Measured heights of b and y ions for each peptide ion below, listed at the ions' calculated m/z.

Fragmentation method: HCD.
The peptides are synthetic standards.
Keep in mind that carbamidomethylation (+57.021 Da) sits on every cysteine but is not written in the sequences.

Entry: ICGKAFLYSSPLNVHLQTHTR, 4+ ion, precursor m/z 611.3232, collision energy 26
175.119 3 y1
274.122 12 b2
276.167 1 y2
331.143 1 b3
339.176 2 b6++
395.718 8 b7++
413.226 2 y3
439.246 31 y11+++
446.741 5 y7++
459.238 1 b4
468.257 11 y12+++
477.249 7 b8++
496.275 3 y8++
497.267 2 y13+++
514.273 5 y4
520.765 5 b9++
530.276 2 b5
551.622 4 y14+++
553.297 8 y9++
563.292 2 b15+++
564.281 2 b10++
609.839 9 y10++
642.332 9 y5
658.365 100 y11++
677.344 13 b6
701.881 45 y12++
723.724 26 y19+++
745.397 82 y13++
755.416 9 y6
777.067 44 y20+++
790.428 20 b7
826.929 34 y14++
883.471 4 y15++
892.475 12 y7
953.491 7 b8
957.005 3 y16++
991.543 2 y8
992.524 3 y17++
1040.523 2 b9
1105.586 1 y9
1127.555 3 b10

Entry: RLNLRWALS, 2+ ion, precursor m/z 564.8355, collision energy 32
106.050 17 y1
219.134 23 y2
270.192 7 b2
327.214 46 b5++
384.235 6 b3
420.254 14 b6++
455.772 39 b7++
497.319 10 b4
512.314 100 b8++
632.352 7 y5
653.421 4 b5
745.436 10 y6
859.478 31 y7
972.562 40 y8

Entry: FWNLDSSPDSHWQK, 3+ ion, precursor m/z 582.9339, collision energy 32
138.089 2 y2++
147.113 29 y1
275.171 15 y2
299.658 3 y4++
334.155 100 b2
400.688 2 y6++
448.198 34 b3
449.214 89 y7++
461.251 39 y3
492.730 22 y8++
536.246 20 y9++
561.282 4 b4
593.760 27 y10++
598.310 17 y4
650.302 22 y11++
676.309 4 b5
685.342 39 y5
707.323 21 y12++
763.341 2 b6
800.369 21 y6
897.421 95 y7
984.453 25 y8
1071.485 36 y9
1186.512 46 y10
1299.596 5 y11

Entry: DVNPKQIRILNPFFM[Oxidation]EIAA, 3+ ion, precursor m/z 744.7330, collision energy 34
161.092 32 y2
215.103 15 b2
274.176 2 y3
329.146 13 b3
476.272 2 b8++
589.356 6 b10++
646.378 100 b11++
682.352 3 b6
694.904 18 b12++
768.438 74 b13++
795.436 2 b7
841.972 50 b14++
915.490 23 b15++
980.011 39 b16++
1064.621 1 b9
1177.705 5 b10
1291.748 9 b11

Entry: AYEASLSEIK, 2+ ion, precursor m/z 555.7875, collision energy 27
147.113 7 y1
235.108 81 b2
260.197 10 y2
338.697 2 y6++
364.150 24 b3
389.239 4 y3
435.187 5 b4
438.737 1 y8++
476.271 20 y4
520.269 9 y9++
522.219 2 b5
589.356 11 y5
676.388 36 y6
747.425 67 y7
876.467 100 y8
1039.531 3 y9

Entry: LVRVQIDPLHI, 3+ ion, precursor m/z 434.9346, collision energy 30
132.102 9 y1
213.160 9 b2
234.668 2 b4++
240.152 13 y4++
269.161 100 y2
297.666 3 y5++
298.698 20 b5++
369.261 24 b3
382.245 9 y3
461.279 9 b8++
468.329 14 b4
479.298 71 y4
545.822 24 y9++
594.325 25 y5
595.356 46 y10++
596.388 67 b5
707.409 8 y6
709.472 7 b6
824.499 10 b7
921.552 26 b8
1034.636 3 b9

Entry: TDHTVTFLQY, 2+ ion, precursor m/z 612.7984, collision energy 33
182.081 100 y1
310.140 11 y2
354.141 10 b3
401.690 5 b7++
455.188 14 b4
458.232 6 b8++
554.257 16 b5
655.305 24 b6
802.373 42 b7
915.457 18 b8
1043.516 6 b9

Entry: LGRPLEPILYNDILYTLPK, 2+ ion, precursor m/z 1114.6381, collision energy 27
147.113 6 y1
244.166 100 y2
327.214 16 b3
357.250 16 y3
458.297 14 y4
621.361 10 y5
666.393 21 b6
691.377 22 b12++
734.445 7 y6
747.919 23 b13++
804.461 19 b14++
847.529 10 y7
876.530 9 b8
885.993 10 b15++
936.517 17 b16++
989.614 11 b9
993.059 9 b17++
1076.599 3 y9
1152.678 5 b10
1381.747 19 b12
1494.832 12 b13
1562.883 7 y13
1607.916 11 b14
1770.979 8 b15
1985.111 27 b17